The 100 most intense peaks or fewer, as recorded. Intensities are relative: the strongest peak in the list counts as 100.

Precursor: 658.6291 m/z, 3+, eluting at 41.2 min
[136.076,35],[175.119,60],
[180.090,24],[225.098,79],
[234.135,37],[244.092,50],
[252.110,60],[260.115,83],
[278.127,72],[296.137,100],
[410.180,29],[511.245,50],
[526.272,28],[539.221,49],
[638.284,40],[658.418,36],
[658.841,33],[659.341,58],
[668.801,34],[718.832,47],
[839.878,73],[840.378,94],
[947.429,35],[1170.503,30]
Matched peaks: y1 +R = 175.12, y8^2 = 511.25, y11^2 +AED = 668.80, y14^2 +NEV = 839.88, b3 +ASH = 296.14, b4 +N = 410.18, b5 +E = 539.22, b6 +V = 638.28, b3-18 = 278.13, internal SH = 225.10, internal NE = 244.09, internal HN = 252.11, y14^2 isotope = 840.38
Best candidate: ASHNEVAEDMTSERQNR
Reliability: fairly confident
PTMs: none
Precursor error: -0.1 ppm
Bond coverage: 6 of 16
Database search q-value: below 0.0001
Protein: Fungal lipase-type domain-containing protein (LtaPh_3521900, A0A640KYU5)
Protein positions: 149-165
Taxon: Leishmania tarentolae
Residues the ladder does not order: A1-H3, A7-D9, M10-N16

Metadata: Species in the dataset: Leishmania tarentolae and Trypanosoma cruzi cruzi. Enzyme used for proteolysis: trypsin. Instrument = Q Exactive; fragmentation = HCD.